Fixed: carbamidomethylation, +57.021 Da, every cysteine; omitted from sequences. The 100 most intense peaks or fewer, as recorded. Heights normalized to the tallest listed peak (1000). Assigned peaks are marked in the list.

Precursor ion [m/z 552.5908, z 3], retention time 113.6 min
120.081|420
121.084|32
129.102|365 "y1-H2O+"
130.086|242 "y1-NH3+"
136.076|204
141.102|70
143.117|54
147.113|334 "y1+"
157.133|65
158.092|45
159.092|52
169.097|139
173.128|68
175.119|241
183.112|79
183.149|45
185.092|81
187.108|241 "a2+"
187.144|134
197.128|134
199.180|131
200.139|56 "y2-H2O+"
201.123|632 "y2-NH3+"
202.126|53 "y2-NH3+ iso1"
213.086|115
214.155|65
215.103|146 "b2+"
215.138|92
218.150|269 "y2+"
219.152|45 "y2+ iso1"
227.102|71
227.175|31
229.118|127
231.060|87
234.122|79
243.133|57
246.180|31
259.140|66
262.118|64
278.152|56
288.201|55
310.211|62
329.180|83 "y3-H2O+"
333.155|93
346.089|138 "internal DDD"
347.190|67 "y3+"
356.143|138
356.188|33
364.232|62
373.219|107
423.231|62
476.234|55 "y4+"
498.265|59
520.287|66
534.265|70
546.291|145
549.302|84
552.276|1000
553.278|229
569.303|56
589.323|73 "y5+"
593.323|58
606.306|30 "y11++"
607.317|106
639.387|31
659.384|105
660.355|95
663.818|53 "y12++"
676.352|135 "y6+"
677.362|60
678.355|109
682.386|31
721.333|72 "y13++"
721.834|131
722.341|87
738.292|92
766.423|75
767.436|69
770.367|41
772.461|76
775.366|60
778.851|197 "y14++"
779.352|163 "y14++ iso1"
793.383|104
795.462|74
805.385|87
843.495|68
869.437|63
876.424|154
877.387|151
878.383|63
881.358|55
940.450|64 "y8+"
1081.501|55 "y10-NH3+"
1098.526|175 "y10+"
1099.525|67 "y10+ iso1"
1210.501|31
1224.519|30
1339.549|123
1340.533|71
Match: VDDDLGTIESLEEAK + a sodium ion in place of a proton (+21.982 Da) (site open) [very likely]
Taxon: Mus musculus; Precursor neutral mass: 1654.751 Da

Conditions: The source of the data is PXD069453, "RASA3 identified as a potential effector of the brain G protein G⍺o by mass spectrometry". In terms of species, the sample is from Mus musculus. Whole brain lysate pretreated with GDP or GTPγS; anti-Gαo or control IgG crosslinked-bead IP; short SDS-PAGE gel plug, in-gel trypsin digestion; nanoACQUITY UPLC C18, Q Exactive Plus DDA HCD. The sample: material: whole brain lysate immunoprecipitate; treatment: anti-Gαo IP, GTPγS; dose: 100 µM nucleotide; extract: gel plug in-gel tryptic digest. Proteins were proteolysed with trypsin. Mass spectrometer: Q Exactive Plus. Fragmentation method: HCD.